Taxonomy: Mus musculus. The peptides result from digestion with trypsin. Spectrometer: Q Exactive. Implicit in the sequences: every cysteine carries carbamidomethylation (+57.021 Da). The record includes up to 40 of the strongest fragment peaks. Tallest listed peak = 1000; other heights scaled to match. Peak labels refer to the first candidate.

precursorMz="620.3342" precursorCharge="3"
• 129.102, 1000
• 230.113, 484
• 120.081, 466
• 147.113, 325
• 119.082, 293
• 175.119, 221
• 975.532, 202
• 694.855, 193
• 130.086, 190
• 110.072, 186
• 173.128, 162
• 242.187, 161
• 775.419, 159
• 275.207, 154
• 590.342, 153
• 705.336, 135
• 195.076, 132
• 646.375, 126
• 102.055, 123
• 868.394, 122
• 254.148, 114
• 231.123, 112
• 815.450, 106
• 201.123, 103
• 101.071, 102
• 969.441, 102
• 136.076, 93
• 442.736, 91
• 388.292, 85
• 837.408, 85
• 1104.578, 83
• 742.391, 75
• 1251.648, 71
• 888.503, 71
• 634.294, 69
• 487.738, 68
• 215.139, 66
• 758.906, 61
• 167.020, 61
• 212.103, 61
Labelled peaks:
147.113: y1
275.207: y2
388.292: y3
646.375: y5
775.419: y6
888.503: y7
975.532: y8
1104.578: y9
1251.648: y10
694.855: y11^2+
758.906: y12^2+
815.450: y13^2+
230.113: b2
442.736: b7^2+
129.102: y1-18
130.086: y1-17
212.103: b2-18
590.342: b5-18
173.128: SL-28 internal
201.123: SL internal
242.187: IK internal
101.071: Q immonium
102.055: E immonium
110.072: H immonium
120.081: F immonium
First choice: TQIKHFESLEEELKK, 99%
Chemical formula: C83H135N21O27 | Calculated monoisotopic mass: 1857.9836 Da | Matched intensity: 74% | Precursor neutral mass: 1857.981 Da | Residues whose order the peaks leave open: T1-Q2